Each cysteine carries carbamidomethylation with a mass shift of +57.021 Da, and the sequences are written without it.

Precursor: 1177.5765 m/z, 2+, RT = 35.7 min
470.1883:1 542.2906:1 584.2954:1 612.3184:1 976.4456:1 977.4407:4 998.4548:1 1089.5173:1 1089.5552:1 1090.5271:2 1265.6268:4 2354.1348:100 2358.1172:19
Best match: VASGMSATAAEIPGLAASADHAEAR
Conf.: 60%
Alternatives: something else (40%)
Fragment annotation:
976.4456: b11
998.4548: y10
1089.5173: b12
1090.5271: b24++
1265.6268: y13
2354.1348: precursor

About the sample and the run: Sample organism: Caulobacter vibrioides NA1000. Sample conditions: strain: NA1000; material: whole cells. Proteolytic enzyme: trypsin. The data come from timsTOF Pro.